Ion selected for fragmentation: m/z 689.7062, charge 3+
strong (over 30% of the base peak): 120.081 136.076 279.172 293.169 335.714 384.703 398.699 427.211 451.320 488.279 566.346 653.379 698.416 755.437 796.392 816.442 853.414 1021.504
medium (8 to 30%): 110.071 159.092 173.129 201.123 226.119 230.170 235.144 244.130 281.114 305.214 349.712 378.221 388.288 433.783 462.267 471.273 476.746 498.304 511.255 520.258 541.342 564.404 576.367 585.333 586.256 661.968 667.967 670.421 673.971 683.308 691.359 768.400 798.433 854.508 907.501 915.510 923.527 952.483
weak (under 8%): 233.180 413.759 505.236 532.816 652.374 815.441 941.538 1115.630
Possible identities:
* [TMTpro]-GGS[Phospho]PLGVSLVYSDK[TMTpro]: very strong, 99%
Molecular formula: C77[13C]14H150N17[15N]4O30P
Monoisotopic mass: 2066.0946 Da
Mass error: +1.0 ppm
Explained intensity: 55%
Bonds covered: 10 of 13
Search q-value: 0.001
Organism: Homo sapiens
Termini: one end was not made by the enzyme
Order taken from the database: G1-S3, S8-L9
Ions assigned:
y(4): 816.442
y(3): 653.379
y(1): 451.320
b(3)-H3PO4: 488.279
b(6): 853.414
b(5): 796.392
y(2): 566.346
b(8)-H2O: 1021.504
imm(Y): 136.076
b(6)-H3PO4: 755.437
b(5)-H3PO4: 698.416
b(3): 586.256
b(4)-H3PO4: 585.333
y(5): 915.510
int(GVS-H2O): 226.119
int(SL): 201.123
tag ion: 305.214
int(SL-CO): 173.129
b(7)-H3PO4: 854.508
a(5): 768.400
b(7): 952.483
int(GVS): 244.130
b(4): 683.308
y(4)-H2O: 798.433
b(8)-H3PO4: 941.538
y(7): 1115.630

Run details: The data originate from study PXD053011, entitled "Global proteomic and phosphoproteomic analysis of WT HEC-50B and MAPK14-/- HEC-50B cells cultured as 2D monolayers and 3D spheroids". The material is from Homo sapiens. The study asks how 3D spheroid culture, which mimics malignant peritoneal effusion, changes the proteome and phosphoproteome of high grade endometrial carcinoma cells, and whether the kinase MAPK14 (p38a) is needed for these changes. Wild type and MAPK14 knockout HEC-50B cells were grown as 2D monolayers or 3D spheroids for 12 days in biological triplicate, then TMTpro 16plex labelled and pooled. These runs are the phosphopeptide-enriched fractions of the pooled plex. Sample conditions: strain: HEC-50B; material: cells; time: 12 days culture; extract: phosphopeptides (Fe-NTA enrichment); mixed conditions: wild type and MAPK14 knockout, 2D monolayer and 3D spheroid; fraction: 1. The protease here was trypsin. MS/MS on Orbitrap Exploris 480, fragmentation by HCD.